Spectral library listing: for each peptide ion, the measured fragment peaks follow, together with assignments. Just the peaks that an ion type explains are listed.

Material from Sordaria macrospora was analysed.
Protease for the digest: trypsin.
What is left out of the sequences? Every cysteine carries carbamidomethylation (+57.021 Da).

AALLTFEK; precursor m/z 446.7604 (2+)
74.061 = 1 = imm(T);
84.081 = 2 = imm(K-NH3);
86.097 = 100 = imm(L/I);
115.087 = 59 = a2;
120.081 = 10 = imm(F);
129.102 = 8 = y1-H2O;
130.086 = 5 = y1-NH3;
143.082 = 39 = b2;
147.113 = 10 = y1;
157.133 = 11 = int(AL-CO);
185.128 = 4 = int(AL);
199.181 = 21 = int(LL-CO);
215.140 = 1 = int(LT);
221.128 = 7 = int(TF-CO);
227.175 = 7 = int(LL);
249.122 = 8 = int(TF);
256.165 = 17 = b3;
258.144 = 12 = y2-H2O;
276.154 = 15 = y2;
277.117 = 4 = int(FE);
310.212 = 4 = int(LLT-H2O);
328.221 = 3 = int(LLT);
366.717 = 3 = y6-H2O^2+;
378.167 = 5 = int(TFE);
399.258 = 2 = int(ALLT);
423.222 = 21 = y3;
491.250 = 3 = int(LTFE);
524.271 = 49 = y4;
619.343 = 5 = y5-H2O;
637.358 = 45 = y5;
750.442 = 25 = y6;
821.468 = 5 = y7
Confidence in the match: confident, 99%

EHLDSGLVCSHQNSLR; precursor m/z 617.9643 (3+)
133.043 = 6 = imm(C(cam));
175.119 = 15 = y1;
223.155 = 5 = int(HL-CO);
239.114 = 6 = a2;
242.077 = 7 = int(DSG-H2O);
249.098 = 90 = b2-H2O;
251.151 = 5 = int(HL);
258.145 = 7 = int(SGL);
260.087 = 8 = int(DSG);
267.109 = 65 = b2;
288.203 = 3 = y2;
357.215 = 2 = int(SGLV);
362.182 = 14 = b3-H2O;
373.172 = 18 = int(LDSG);
375.234 = 7 = y3;
377.700 = 7 = y6^2+;
380.193 = 20 = b3;
421.215 = 2 = y7^2+;
477.210 = 13 = b4-H2O;
489.278 = 22 = y4;
501.235 = 11 = y8^2+;
550.766 = 17 = y9^2+;
564.240 = 3 = b5-H2O;
574.945 = 12 = y15^3+;
607.307 = 3 = y10^2+;
611.961 = 10 = prec-H2O^3+;
612.288 = 3 = prec-NH3^3+;
621.259 = 9 = b6-H2O;
635.816 = 9 = y11^2+;
639.272 = 5 = b6;
679.335 = 25 = y12^2+;
727.844 = 3 = y13-H2O^2+;
728.334 = 2 = y13-NH3^2+;
734.349 = 8 = b7-H2O;
752.351 = 11 = b7;
754.394 = 30 = y6;
793.388 = 27 = y14^2+;
823.421 = 3 = y7-H2O;
824.392 = 3 = y7-NH3;
841.428 = 42 = y7;
851.424 = 2 = b8;
984.430 = 9 = y8-NH3;
1001.458 = 100 = y8;
1100.531 = 36 = y9;
1472.689 = 40 = y13
Confidence in the match: confident, 99%

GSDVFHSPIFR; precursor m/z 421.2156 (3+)
88.039 = 6 = imm(D);
110.071 = 46 = imm(H);
117.066 = 34 = a2;
120.081 = 28 = imm(F);
127.050 = 14 = b2-H2O;
145.061 = 26 = b2;
175.071 = 6 = int(SD-CO);
175.119 = 16 = y1;
185.056 = 2 = int(SD-H2O);
187.108 = 25 = int(DV-CO);
203.067 = 7 = int(SD);
215.102 = 12 = int(DV);
225.098 = 12 = int(HS);
242.077 = 14 = b3-H2O;
257.140 = 9 = int(FH-CO);
260.088 = 6 = b3;
266.665 = 5 = y4^2+;
285.134 = 32 = int(FH);
305.161 = 5 = y2-NH3;
313.144 = 5 = b6-H2O^2+;
322.188 = 9 = y2;
354.157 = 4 = int(FHS-H2O);
372.165 = 7 = int(FHS);
378.711 = 27 = y6^2+;
384.203 = 5 = int(VFH);
435.272 = 5 = y3;
443.241 = 16 = y7-H2O^2+;
452.244 = 14 = y7^2+;
471.237 = 7 = int(VFHS);
488.213 = 2 = b5-H2O;
492.773 = 4 = y8-H2O^2+;
499.230 = 4 = int(DVFH);
501.781 = 7 = y8^2+;
515.296 = 4 = y4-NH3;
532.324 = 65 = y4;
559.294 = 18 = y9^2+;
601.345 = 4 = y5-H2O;
602.330 = 2 = y5-NH3;
619.353 = 100 = y5;
738.401 = 36 = y6-H2O;
739.390 = 2 = y6-NH3;
756.412 = 42 = y6;
903.482 = 16 = y7;
1099.569 = 12 = y9-H2O
Confidence in the match: confident, 99%